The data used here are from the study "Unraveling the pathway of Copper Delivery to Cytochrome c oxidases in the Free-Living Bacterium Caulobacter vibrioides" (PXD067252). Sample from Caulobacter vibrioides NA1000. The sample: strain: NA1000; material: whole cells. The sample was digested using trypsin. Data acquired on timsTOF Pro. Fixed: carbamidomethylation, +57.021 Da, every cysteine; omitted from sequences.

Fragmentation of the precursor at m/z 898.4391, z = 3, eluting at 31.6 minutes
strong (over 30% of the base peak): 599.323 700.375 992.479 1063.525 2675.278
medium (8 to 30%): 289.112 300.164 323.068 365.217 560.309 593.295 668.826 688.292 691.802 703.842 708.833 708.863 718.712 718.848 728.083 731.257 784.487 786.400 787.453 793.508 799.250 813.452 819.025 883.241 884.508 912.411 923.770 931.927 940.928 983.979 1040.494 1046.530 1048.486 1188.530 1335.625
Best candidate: KDLATFQTNSDGGVGCGTALTPAGQAR [60%]
Observed mass: 2692.295 Da
Labelled peaks: 300.16 y(6)++; 593.30 y(12)-NH3++; 599.32 y(6); 700.38 y(7); 708.83 b(14)-H2O++; 786.40 b(7)-H2O; 813.45 y(8); 884.51 y(9); 931.93 b(19)-H2O++; 940.93 b(19)++; 1335.63 b(13)